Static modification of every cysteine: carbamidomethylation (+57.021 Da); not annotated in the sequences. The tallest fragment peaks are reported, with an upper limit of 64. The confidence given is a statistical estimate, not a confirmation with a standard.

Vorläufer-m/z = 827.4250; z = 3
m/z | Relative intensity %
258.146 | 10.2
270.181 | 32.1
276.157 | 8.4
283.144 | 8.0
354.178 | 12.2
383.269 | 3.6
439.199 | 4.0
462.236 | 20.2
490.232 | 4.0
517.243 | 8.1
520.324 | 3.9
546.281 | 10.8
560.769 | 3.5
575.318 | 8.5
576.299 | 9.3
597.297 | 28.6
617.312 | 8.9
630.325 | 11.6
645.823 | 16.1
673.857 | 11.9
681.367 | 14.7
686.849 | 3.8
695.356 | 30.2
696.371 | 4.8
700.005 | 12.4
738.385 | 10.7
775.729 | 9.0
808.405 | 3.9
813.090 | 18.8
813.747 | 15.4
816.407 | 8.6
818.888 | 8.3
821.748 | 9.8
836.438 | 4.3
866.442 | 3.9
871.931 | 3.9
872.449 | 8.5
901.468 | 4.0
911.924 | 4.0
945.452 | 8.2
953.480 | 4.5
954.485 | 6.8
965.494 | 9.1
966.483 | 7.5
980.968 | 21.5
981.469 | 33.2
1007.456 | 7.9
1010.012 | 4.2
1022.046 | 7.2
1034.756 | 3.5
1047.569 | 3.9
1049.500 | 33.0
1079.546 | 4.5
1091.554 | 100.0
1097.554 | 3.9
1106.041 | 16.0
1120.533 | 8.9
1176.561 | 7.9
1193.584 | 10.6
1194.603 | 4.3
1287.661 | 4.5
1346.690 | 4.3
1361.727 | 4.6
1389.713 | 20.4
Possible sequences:
#1 (+43.01)-LLLHCEGRGNPVPQQYLWEK	almost certain, 99%
Intensity explained: 70%; Source protein: Cell adhesion molecule 3 (CADM3, Q8N126); Taxon: Homo sapiens; Neutral mass: 2479.253 Da; Order not shown by the fragments: L1-L2, C5-E6, G7-G9, P13-Q14, E19-K20
Explained peaks: 258.146 [y2-H2O]; 270.181 [b2]; 276.157 [y2]; 354.178 [int(PQQ)]; 383.269 [b3]; 462.236 [y3]; 517.243 [int(PQQY)]; 520.324 [b4]; 546.281 [y8(2+)]; 575.318 [y4]; 597.297 [b10(2+)]; 630.325 [int(PQQYL)]; 645.823 [b11(2+)]; 686.849 [b12-NH3(2+)]; 695.356 [b12(2+)]; 700.005 [y17(3+)]; 738.385 [y5]; 816.407 [int(PQQYLW)]; 821.748 [parent-NH3(3+)]; 836.438 [y14(2+)]; 866.442 [y6]; 871.931 [b15(2+)]; 953.480 [b16(2+)]; 980.968 [y16(2+)]; 981.469 [y16(2+) isotope]; 1010.012 [b17(2+)]; 1049.500 [y17(2+)]; 1079.546 [b9]; 1091.554 [y8]; 1106.041 [y18(2+)]; 1176.561 [b10-NH3]; 1193.584 [b10]; 1287.661 [y10]; 1389.713 [b12]

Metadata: Taxonomy: Homo sapiens. Recorded for this sample: strain: U2OS; treatment: untreated; time: 0 h; extract: His10-SUMO-2 conjugate purification (denaturing). Digestion protease: trypsin. The fragments were produced by HCD.